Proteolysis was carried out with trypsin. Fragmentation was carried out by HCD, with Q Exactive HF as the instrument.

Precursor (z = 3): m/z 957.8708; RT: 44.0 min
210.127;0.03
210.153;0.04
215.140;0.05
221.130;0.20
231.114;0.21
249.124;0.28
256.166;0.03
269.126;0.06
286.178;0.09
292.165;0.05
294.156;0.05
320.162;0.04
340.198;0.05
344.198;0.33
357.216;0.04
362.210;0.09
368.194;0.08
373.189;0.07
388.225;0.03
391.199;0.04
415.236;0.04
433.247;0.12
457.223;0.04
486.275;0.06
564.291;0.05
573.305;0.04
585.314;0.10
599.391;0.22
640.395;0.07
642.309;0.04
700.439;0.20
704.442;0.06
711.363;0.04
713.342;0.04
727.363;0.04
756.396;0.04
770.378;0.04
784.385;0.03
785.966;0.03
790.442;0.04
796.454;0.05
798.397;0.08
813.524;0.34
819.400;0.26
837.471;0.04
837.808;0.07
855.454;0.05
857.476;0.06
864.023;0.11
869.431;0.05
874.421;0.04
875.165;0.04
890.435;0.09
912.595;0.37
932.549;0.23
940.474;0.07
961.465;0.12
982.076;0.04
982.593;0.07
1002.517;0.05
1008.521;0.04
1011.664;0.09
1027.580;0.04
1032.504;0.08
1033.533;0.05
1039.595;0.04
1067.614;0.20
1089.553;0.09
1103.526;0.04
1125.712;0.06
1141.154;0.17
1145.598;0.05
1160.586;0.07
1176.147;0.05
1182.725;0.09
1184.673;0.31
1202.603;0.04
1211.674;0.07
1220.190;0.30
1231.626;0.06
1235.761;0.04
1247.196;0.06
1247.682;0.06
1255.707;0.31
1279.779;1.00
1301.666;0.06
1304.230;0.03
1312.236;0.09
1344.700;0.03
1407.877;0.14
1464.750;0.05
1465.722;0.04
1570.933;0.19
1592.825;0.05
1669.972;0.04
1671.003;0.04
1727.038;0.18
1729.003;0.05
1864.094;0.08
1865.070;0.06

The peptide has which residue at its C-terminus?
Arginine, R.

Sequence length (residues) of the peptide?
Length: 27 residues.

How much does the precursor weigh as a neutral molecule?
2870.591 Da, which is the difference m/z − 1.00728 multiplied by 3.

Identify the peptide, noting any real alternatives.
FTIAASFGNVHGVYKPGNVVLTPTILR 99%

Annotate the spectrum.
599.391 y5 | 700.439 y6 | 813.524 y7 | 912.595 y8 | 1011.664 y9 | 1125.712 y10 | 1182.725 y11 | 1279.779 y12 | 640.395 y12(2+) | 1407.877 y13 | 704.442 y13(2+) | 1570.933 y14 | 785.966 y14(2+) | 1727.038 y16 | 864.023 y16(2+) | 1864.094 y17 | 932.549 y17(2+) | 982.076 y18(2+) | 1067.614 y20(2+) | 1141.154 y21(2+) | 1184.673 y22(2+) | 1220.190 y23(2+) | 1255.707 y24(2+) | 837.471 y24(3+) | 1312.236 y25(2+) | 875.165 y25(3+) | 249.124 b2 | 362.210 b3 | 433.247 b4 | 1008.521 b10 | 1202.603 b12 | 1301.666 b13 | 1464.750 b14 | 1592.825 b15 | 1176.147 y22-17(2+) | 1211.674 y23-17(2+) | 1247.196 y24-17(2+) | 231.114 b2-18 | 344.198 b3-18 | 415.236 b4-18 | 486.275 b5-18 | 573.305 b6-18 | 564.291 b11-18(2+) | 221.130 a2 | 215.140 TI internal | 256.166 IAA internal | 269.126 PGN internal | 286.178 TIA internal | 292.165 YK internal | 294.156 VHG internal | 320.162 GVY internal | 357.216 TIAA internal | 368.194 PGNV internal | 457.223 HGVY internal | 837.808 y24(3+) iso1